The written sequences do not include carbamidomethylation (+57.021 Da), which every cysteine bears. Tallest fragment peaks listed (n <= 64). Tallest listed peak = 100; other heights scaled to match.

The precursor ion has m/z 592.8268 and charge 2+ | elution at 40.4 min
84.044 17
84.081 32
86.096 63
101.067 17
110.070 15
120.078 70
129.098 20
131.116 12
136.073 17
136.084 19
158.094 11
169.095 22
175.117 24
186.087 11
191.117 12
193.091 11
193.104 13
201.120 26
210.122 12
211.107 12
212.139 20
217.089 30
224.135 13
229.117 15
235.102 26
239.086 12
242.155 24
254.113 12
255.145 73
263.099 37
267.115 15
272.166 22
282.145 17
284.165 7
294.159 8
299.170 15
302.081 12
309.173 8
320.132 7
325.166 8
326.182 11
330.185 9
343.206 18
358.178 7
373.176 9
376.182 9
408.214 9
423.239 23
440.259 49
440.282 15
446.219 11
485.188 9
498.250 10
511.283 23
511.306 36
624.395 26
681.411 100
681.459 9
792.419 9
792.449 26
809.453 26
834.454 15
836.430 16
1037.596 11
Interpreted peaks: 175.117: y1 +R, 272.166: y2 +P, 343.206: y3 +A, 440.259: y4 +P, 681.411: y7 +GIA, 809.453: y8 +Q, 263.099: b2 +FD, 376.182: b3 +L, 158.094: y1-NH3, 255.145: y2-NH3, 326.182: y3-NH3, 423.239: y4-NH3, 792.419: y8-NH3, 358.178: b3-H2O, 235.102: a2, 169.095: AP internal, 186.087: QG internal, 201.120: DL-CO internal, 229.117: DL internal, 299.170: LQG internal, 84.044: imm. Q-NH3, 86.096: imm. L/I, 120.078: imm. F
Peptide candidates:
- FDLQGIAPAPR - 0.99
Modifications: none
Cleavages seen: 7 of 10
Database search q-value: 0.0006
Protein match: Chaperone protein DnaK (dnaK, P55994)
Organism: Helicobacter pylori
Residues whose order the peaks leave open: F1-D2, G5-A7

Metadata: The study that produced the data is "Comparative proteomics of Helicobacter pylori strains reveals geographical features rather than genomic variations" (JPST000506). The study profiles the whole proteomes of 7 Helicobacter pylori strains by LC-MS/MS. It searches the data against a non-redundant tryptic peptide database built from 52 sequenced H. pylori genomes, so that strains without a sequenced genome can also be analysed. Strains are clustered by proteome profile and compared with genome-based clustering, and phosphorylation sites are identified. Sample details: organism: Helicobacter pylori. Proteolysis was carried out with trypsin.